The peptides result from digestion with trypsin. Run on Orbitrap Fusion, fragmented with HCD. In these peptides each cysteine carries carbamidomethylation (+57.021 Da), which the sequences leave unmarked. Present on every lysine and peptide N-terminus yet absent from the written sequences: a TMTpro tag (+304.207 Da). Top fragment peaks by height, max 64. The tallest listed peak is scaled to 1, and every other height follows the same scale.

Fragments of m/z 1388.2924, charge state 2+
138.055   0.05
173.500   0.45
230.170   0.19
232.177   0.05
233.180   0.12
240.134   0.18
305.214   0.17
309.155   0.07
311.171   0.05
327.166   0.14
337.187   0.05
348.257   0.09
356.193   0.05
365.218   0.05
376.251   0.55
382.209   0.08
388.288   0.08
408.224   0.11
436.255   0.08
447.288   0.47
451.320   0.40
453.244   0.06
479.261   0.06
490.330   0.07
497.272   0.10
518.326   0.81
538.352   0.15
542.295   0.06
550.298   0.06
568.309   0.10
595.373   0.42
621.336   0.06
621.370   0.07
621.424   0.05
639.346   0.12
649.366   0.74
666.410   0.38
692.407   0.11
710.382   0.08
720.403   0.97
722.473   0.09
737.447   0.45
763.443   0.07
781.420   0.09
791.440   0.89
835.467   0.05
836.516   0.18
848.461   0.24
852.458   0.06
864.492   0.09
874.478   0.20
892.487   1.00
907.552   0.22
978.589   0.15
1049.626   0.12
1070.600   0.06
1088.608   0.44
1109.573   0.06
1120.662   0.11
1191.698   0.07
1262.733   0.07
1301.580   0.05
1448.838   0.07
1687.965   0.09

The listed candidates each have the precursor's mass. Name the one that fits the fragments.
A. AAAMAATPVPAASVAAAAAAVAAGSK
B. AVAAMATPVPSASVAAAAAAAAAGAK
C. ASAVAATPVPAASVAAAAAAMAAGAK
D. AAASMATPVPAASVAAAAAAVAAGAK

It is A, AAAMAATPVPAASVAAAAAAVAAGSK.

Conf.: 0.99
Ions assigned: 892.487 = b7 | 720.403 = b5 | 791.440 = b6 | 518.326 = b3 | 649.366 = b4 | 376.251 = b1 | 447.288 = b2 | 737.447 = y5 | 1088.608 = b9 | 595.373 = y3 | 451.320 = y1 | 666.410 = y4 | 907.552 = y7 | 874.478 = b7-H2O | 836.516 = y6 | 240.134 = internal PAA | 305.214 = tag ion | 538.352 = y2 | 978.589 = y8 | 327.166 = internal PAAS | 1049.626 = y9 | 1120.662 = y10 | 692.407 = a5 | 497.272 = internal PAASVA | 348.257 = a1 | 1687.965 = y17 | 864.492 = a7 | 436.255 = internal PVPAA | 1448.838 = y14 | 1191.698 = y11 | 490.330 = a3 | 763.443 = a6 | 1262.733 = y12 | 621.370 = a4 | 1070.600 = b9-H2O | 365.218 = internal PVPA